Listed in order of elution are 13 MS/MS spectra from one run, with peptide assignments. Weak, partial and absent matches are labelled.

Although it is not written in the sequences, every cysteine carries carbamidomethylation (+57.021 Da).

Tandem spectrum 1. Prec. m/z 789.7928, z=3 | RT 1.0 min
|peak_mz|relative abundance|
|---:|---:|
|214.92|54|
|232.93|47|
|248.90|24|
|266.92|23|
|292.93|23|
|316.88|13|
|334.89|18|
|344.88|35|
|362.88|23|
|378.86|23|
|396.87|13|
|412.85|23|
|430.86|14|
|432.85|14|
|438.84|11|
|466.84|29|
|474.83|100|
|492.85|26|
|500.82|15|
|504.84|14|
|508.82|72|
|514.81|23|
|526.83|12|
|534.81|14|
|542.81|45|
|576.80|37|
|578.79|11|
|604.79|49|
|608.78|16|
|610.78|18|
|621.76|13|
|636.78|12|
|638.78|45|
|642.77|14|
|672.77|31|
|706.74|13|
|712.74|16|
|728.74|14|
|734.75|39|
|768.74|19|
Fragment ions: no assignments
Putative IDs: unidentified

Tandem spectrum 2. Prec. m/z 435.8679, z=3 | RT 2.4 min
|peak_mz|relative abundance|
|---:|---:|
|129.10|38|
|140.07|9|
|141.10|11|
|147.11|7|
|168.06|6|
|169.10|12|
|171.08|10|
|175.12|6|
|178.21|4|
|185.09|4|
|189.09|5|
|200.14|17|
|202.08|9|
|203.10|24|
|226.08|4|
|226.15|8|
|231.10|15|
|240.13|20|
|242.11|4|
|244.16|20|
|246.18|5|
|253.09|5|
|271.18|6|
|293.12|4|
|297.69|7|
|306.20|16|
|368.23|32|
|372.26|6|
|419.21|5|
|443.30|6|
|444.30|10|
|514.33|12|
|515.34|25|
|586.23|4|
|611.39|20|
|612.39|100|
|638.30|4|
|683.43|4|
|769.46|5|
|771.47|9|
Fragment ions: no assignments
Putative IDs: unassigned

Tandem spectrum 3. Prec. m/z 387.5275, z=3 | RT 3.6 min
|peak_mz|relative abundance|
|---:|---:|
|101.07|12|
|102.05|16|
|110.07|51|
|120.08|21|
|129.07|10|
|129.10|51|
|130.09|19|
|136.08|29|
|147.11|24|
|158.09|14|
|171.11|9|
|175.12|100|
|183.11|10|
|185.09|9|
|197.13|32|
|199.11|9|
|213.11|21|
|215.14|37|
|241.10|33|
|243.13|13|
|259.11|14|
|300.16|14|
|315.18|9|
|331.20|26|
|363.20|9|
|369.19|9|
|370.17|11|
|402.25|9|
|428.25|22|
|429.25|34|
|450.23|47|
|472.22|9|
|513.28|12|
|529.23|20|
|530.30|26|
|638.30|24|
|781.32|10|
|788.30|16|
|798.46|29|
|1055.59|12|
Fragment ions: no assignments
Putative IDs: no confident match

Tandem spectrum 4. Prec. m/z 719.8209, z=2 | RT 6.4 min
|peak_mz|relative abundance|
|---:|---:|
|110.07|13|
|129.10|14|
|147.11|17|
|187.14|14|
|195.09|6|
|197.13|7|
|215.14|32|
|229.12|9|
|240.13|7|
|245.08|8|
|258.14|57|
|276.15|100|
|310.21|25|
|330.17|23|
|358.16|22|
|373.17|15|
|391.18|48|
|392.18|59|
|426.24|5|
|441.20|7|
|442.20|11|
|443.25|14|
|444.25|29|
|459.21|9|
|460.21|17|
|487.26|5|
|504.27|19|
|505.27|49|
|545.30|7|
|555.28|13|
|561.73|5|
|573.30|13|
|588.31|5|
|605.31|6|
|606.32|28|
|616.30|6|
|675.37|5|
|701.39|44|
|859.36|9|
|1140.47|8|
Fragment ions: no assignments
Putative IDs: not identified

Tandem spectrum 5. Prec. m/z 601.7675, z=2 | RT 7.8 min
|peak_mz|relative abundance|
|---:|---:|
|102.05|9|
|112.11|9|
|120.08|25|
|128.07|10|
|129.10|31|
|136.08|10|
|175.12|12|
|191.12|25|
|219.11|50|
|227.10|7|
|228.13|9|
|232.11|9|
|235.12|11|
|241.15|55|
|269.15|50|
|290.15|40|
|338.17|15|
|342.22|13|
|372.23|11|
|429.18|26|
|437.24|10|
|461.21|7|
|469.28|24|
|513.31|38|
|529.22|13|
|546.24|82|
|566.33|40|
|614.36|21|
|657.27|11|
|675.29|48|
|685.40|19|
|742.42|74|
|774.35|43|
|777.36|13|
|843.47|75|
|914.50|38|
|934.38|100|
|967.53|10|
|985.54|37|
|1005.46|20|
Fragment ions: no assignments
Putative IDs: no reliable match

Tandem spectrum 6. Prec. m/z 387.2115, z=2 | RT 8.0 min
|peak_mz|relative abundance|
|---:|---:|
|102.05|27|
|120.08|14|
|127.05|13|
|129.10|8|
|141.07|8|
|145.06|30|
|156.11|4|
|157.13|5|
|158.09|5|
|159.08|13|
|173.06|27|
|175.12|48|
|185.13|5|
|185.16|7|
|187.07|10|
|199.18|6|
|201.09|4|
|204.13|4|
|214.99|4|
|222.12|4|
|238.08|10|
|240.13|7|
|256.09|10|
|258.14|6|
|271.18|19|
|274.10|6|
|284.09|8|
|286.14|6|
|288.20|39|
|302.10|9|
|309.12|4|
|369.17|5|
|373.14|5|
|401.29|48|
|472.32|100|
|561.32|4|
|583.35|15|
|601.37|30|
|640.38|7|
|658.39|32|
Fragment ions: no assignments
Putative IDs: no peptide assigned

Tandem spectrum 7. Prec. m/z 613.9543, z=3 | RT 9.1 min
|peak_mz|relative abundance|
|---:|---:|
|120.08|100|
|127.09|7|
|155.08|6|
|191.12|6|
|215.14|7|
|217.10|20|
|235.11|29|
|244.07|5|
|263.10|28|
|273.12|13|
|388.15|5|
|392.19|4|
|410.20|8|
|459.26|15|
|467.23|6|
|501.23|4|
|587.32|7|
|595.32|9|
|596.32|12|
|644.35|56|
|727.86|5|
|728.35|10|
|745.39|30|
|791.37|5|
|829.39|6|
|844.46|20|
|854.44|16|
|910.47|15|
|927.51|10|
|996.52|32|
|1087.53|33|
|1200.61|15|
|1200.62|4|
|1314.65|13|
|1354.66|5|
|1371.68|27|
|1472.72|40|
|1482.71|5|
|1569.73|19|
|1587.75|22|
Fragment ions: no assignments
Putative IDs: no confident match

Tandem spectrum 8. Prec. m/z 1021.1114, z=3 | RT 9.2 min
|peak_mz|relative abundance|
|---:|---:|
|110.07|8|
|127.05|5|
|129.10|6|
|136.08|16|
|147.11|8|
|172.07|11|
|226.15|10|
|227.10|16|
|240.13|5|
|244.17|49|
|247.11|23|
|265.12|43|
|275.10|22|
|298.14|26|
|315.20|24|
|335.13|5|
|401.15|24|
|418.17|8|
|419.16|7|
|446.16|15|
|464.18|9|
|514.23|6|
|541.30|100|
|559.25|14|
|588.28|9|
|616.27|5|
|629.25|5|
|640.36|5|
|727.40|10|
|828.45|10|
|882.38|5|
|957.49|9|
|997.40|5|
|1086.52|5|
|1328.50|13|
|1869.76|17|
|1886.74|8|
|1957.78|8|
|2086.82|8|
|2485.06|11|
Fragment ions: 147.11 is y1 +K; 244.17 is y2 +P; 315.20 is y3 +A; 541.30 is y5 +PE; 640.36 is y6 +V; 727.40 is y7 +S; 828.45 is y8 +T; 957.49 is y9 +E; 1086.52 is y10 +E; 2485.06 is y22; 464.18 is b4; 129.10 is y1-H2O; 226.15 is y2-H2O; 275.10 is b2-H2O; 446.16 is b4-H2O; 559.25 is b5-H2O; 1886.74 is b16-H2O; 1957.78 is b17-H2O; 2086.82 is b18-H2O; 265.12 is a2; 172.07 is int(GN); 227.10 is int(PE); 298.14 is int(PEA); 335.13 is int(YGN); 110.07 is imm. H; 136.08 is imm. Y
Putative IDs:
  EYGNISYDLHHEDSEDAEETSVPEAPK, 90%
Error: +0.5 ppm

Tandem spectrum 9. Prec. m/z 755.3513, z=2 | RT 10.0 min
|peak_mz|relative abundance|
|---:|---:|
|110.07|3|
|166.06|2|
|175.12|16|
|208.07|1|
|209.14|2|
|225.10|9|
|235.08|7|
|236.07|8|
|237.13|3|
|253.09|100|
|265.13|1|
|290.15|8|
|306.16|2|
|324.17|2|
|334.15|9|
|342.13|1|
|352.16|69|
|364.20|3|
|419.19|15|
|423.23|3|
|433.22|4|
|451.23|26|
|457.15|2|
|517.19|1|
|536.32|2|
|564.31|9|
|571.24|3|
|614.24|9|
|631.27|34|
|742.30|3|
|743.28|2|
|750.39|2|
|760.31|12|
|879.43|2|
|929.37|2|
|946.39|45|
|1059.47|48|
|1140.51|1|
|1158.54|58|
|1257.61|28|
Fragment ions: 175.12 is y1 +R; 290.15 is y2 +D; 419.19 is y3 +E; 631.27 is y5 +PD; 760.31 is y6 +E; 946.39 is y7 +W; 1059.47 is y8 +L; 1158.54 is y9 +V; 1257.61 is y10 +V; 253.09 is b2 +DH; 352.16 is b3 +V; 451.23 is b4 +V; 564.31 is b5 +L; 750.39 is b6 +W; 879.43 is b7 +E; 517.19 is y4-NH3; 614.24 is y5-NH3; 742.30 is y6-H2O; 743.28 is y6-NH3; 929.37 is y7-NH3; 235.08 is b2-H2O; 334.15 is b3-H2O; 433.22 is b4-H2O; 225.10 is a2; 324.17 is a3; 423.23 is a4; 536.32 is a5; 209.14 is int(HV-CO); 237.13 is int(HV); 342.13 is int(EPD); 457.15 is int(PDED); 110.07 is imm. H
Putative IDs:
  DHVVLWEPDEDR, 99%
Error: -1.0 ppm

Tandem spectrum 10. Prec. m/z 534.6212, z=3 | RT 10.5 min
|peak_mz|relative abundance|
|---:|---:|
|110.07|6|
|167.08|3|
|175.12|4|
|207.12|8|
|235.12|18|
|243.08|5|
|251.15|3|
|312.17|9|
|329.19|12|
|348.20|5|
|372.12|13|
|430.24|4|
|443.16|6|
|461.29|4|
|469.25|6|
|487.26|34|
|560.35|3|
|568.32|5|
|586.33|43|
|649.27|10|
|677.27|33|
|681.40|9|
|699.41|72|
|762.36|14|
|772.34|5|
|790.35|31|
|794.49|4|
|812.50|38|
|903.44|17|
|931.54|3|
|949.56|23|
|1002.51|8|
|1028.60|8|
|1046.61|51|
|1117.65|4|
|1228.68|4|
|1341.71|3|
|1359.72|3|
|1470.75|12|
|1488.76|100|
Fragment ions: no assignments
Putative IDs: unidentified

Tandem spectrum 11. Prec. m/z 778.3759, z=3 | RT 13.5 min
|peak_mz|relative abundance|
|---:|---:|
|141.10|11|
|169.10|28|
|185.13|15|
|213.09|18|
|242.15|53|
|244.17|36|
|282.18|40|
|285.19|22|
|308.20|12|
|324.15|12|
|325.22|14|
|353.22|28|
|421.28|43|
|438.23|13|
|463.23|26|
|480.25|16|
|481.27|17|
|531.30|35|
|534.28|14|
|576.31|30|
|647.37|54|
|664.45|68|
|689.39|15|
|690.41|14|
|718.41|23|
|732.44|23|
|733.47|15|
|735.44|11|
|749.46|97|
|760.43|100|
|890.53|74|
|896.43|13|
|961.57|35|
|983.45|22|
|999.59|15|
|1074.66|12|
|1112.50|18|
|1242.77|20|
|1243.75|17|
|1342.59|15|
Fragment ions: no assignments
Putative IDs: unassigned

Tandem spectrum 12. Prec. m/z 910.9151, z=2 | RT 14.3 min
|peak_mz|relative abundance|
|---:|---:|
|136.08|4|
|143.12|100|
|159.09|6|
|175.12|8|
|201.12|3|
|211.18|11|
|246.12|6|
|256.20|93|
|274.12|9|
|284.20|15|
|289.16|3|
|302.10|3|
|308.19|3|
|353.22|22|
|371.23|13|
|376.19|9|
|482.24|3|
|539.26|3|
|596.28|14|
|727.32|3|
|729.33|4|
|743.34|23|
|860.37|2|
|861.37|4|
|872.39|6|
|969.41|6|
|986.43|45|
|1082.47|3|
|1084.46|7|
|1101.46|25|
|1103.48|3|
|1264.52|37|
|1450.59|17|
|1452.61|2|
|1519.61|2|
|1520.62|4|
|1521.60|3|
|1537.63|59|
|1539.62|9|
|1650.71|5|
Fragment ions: no assignments
Putative IDs: unidentified

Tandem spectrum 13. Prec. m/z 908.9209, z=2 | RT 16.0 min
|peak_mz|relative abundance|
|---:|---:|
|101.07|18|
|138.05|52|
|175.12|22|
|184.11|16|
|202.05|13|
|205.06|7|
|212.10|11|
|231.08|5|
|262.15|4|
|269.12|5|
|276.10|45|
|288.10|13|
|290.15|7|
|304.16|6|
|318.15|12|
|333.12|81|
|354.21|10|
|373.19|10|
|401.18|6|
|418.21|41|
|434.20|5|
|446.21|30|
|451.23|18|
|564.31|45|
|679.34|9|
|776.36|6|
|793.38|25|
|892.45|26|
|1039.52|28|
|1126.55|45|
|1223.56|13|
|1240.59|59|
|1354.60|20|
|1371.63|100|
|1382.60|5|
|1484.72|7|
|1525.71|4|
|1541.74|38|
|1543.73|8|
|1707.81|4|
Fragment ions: no assignments
Putative IDs: not identified

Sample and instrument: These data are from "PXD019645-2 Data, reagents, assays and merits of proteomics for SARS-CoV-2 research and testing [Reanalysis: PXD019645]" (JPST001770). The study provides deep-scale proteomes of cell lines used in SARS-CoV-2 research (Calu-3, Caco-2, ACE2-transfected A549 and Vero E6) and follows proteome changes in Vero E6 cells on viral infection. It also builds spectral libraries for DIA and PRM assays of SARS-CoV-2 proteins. The protein sample was treated with trypsin for digestion. Analysis was carried out on Orbitrap Fusion Lumos.